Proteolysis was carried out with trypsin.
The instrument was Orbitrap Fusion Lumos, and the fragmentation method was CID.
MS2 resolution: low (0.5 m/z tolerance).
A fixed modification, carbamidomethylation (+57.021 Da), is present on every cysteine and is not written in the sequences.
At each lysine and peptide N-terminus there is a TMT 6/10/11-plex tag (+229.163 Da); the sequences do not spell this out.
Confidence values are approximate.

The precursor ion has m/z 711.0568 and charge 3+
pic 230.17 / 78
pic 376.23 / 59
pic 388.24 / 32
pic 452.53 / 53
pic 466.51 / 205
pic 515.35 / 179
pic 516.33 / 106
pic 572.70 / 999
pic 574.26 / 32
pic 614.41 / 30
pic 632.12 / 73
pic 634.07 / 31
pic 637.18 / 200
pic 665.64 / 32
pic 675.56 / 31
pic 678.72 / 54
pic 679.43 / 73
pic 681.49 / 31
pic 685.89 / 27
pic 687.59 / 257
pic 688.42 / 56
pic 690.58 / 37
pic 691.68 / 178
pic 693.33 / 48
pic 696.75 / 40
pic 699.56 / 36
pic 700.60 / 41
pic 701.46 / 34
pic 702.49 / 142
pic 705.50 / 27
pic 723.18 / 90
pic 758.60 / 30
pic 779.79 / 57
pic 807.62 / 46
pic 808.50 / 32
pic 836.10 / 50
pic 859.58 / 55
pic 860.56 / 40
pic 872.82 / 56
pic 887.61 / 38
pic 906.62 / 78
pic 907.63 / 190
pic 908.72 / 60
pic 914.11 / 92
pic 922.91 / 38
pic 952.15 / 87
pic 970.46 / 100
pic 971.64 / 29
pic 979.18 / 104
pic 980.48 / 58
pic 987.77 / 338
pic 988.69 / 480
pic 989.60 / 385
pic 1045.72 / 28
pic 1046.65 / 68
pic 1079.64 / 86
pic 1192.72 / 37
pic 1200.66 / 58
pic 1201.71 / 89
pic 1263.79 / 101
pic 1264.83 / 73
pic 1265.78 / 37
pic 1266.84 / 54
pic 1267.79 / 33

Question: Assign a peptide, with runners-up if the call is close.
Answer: SAWKPDETAPQSSLR
Match probability: 99%

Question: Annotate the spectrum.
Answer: y7 at 758.60 | y8 at 859.58 | y9 at 988.69 | y11 at 1200.66 | b2 at 388.24 | b3 at 574.26 | b4++ at 466.51 | b6++ at 572.70 | b7++ at 637.18 | b9++ at 723.18 | b14++ at 979.18 | b8++ or y6 at 687.59 | y9 isotope at 989.60

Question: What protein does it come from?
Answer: Pericentrin (PCNT, O95613), residues 3096 to 3110.

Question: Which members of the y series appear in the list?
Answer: y7, y8, y9 and y11.